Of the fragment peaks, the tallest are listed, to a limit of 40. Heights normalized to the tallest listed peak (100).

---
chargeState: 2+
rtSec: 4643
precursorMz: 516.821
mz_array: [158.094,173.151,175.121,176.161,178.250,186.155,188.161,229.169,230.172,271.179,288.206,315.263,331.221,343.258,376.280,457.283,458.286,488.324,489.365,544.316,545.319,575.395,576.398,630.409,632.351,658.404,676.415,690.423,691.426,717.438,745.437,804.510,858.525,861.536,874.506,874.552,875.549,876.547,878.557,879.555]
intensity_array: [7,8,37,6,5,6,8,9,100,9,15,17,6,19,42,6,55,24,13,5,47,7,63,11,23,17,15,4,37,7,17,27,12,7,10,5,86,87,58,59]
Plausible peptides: {"[TMT6plex]-TVDSLLR": "secure"}
Elemental formula: C42[13C]4H82N11[15N]O14
Theoretical neutral mass: 1031.6178 Da
Share of listed intensity explained: 30%
Taxon: Desulfitobacterium hafniense
Measured neutral mass: 1031.627 Da
Peak annotations: 158.094 y(1)-NH3; 175.121 y(1); 230.172 intact tag; 271.179 y(2)-NH3; 288.206 y(2); 331.221 b(1); 488.324 y(4); 545.319 b(3); 632.351 b(4); 717.438 a(5); 745.437 b(5); 858.525 b(6)

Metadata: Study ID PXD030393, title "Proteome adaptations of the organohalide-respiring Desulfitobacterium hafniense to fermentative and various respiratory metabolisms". Taxon: Desulfitobacterium hafniense DCB-2. Sample details: strain: DCB-2; material: cells; extract: OFF-Gel peptide fraction; fraction: 06. The proteins had been digested by trypsin. Instrument: Orbitrap Fusion Lumos, HCD.